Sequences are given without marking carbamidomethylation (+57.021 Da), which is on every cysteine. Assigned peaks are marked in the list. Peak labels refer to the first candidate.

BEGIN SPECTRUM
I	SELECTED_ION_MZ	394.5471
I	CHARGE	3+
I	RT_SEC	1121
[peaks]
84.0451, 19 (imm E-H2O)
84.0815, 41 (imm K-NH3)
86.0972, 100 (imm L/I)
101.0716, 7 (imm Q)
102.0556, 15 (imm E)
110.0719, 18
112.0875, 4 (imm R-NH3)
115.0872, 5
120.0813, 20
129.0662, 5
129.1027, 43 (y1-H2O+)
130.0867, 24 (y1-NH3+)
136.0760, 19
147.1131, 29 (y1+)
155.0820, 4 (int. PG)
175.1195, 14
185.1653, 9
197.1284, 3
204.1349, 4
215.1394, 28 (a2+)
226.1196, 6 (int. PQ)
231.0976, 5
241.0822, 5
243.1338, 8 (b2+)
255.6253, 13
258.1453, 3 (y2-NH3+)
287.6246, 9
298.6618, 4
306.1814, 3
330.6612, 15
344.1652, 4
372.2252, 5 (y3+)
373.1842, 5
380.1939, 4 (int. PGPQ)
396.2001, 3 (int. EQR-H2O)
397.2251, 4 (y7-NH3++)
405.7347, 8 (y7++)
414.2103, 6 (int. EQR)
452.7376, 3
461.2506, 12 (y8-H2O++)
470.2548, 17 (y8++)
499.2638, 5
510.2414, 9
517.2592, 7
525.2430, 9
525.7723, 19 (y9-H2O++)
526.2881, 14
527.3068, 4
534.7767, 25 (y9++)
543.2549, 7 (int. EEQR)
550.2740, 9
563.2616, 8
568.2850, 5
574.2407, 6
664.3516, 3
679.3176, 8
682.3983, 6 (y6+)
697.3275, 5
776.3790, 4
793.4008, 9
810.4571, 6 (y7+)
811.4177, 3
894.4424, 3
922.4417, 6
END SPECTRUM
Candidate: LEEQRPGPQK
P(correct): 99%
Molecular formula: C50H84N16O17
Calculated mass: 1180.6200 Da
Precursor mass error: -0.5 ppm
Protein's organism: Mus musculus
Order taken from the database: R5-G7, P8-Q9

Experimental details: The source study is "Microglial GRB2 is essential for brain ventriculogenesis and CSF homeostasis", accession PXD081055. Species of origin: Mus musculus. Experimental condition: material: whole brain; genotype: wild type (Grb2 fl/fl control). Protein cleavage by trypsin. Spectra were recorded on Q Exactive Plus using HCD fragmentation.